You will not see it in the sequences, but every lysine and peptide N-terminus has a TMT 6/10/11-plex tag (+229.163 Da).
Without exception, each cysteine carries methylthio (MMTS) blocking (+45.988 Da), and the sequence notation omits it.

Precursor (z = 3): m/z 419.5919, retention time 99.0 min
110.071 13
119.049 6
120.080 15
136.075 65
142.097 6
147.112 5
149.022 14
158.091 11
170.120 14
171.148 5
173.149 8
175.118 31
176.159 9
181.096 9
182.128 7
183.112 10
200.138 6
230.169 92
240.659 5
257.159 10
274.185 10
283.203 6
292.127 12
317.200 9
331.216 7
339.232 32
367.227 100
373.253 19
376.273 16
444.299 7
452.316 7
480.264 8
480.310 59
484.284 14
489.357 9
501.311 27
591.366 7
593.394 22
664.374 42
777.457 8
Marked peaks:
175.118	y1 +R
274.185	y2 +V
373.253	y3 +V
501.311	y4 +Q
664.374	y5 +Y
777.457	y6 +L
367.227	b1 +H
480.310	b2 +L
240.659	b2++
593.394	b3 +L
158.091	y1-NH3
257.159	y2-NH3
484.284	y4-NH3
339.232	a1
452.316	a2
292.127	YQ internal
110.071	imm. H
136.075	imm. Y
230.169	intact tag
Ranking: {"HLLYQVVR": "near certain"}
Modifications: only the fixed ones | Calculated mass: 1255.7604 Da | Bonds covered: 7 of 7 | Species: Rattus norvegicus | Order taken from the database: none

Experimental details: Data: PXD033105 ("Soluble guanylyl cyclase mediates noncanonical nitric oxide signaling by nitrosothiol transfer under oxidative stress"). Organisms in this study: Mus musculus and Rattus norvegicus. Digestion enzyme: trypsin. The spectra were recorded on Q Exactive HF.